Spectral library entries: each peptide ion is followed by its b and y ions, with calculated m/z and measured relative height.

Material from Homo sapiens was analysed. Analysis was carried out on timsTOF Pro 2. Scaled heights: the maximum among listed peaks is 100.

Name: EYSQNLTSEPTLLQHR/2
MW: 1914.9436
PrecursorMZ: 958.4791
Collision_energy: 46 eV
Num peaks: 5
666.405 100 y5
767.452 34 y6
864.505 67 y7
1052.453 99 b9
1181.627 84 y10

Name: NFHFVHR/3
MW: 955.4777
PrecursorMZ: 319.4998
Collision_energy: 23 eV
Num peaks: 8
312.178 77 y2
348.190 46 y5++
399.178 9 b3
411.246 100 y3
546.246 38 b4
558.315 25 y4
645.314 4 b5
695.374 39 y5

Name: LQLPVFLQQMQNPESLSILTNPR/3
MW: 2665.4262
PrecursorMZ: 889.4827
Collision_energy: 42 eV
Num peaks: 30
242.150 49 b2
272.172 31 y2
355.234 45 b3
386.215 61 y3
452.287 40 b4
457.277 35 y8++
487.262 86 y4
551.355 19 b5
600.346 53 y5
613.841 100 y11++
698.424 54 b6
713.430 20 y6
734.891 33 y13++
800.412 60 y14++
800.462 87 y7
811.508 53 b7
913.547 14 y8
928.470 41 y16++
939.566 44 b8
985.012 40 y17++
1000.579 41 y9
1067.625 21 b9
1129.621 10 y10
1156.607 66 y20++
1198.665 19 b10
1226.674 25 y11
1340.717 34 y12
1440.767 17 b12
1468.775 26 y13
1599.816 10 y14